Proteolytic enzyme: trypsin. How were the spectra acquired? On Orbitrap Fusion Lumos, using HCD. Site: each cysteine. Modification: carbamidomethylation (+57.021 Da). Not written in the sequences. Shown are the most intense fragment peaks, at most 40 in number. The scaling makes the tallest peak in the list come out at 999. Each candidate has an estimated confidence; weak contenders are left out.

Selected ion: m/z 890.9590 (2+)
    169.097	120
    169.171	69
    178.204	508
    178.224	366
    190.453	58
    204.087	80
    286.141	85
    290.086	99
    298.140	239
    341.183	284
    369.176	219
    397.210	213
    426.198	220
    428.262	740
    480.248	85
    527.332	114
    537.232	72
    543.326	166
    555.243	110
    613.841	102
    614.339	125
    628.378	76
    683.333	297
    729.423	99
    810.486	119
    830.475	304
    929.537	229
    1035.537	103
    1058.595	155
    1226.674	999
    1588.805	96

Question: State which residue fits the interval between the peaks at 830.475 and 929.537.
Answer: Measured gap 99.062 versus residue mass 99.068: a match to valine (V).

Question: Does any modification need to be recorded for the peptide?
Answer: Yes (cyclisation to pyroglutamate on the N-terminus).

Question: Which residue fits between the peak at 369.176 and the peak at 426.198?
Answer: The spacing comes out at 57.022. That corresponds to glycine (G), residue mass 57.021.

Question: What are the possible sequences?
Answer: [-17.0265]-QSAVGEPAEVTTTVPVGR
Certainty: near certain
Alternatives: none in contention

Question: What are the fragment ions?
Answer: 428.262 [y4]; 527.332 [y5 +V]; 628.378 [y6 +T]; 729.423 [y7 +T]; 830.475 [y8 +T]; 929.537 [y9 +V]; 1058.595 [y10 +E]; 1226.674 [y12 +PA]; 613.841 [y12²⁺]; 369.176 [b4]; 426.198 [b5 +G]; 555.243 [b6 +E]; 537.232 [b6-H2O]; 1588.805 [b17-H2O]; 341.183 [a4]; 169.097 [internal PA]; 286.141 [internal VGE]; 298.140 [internal EPA]; 397.210 [internal PAEV]; 614.339 [y12²⁺ 13C]

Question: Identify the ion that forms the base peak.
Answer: Identity of m/z 1226.674: y12 - the last 12 residues (PAEVTTTVPVGR), charge 1+.

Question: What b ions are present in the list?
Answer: b4, b5 and b6.

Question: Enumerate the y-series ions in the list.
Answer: y4, y5, y6, y7, y8, y9, y10 and y12.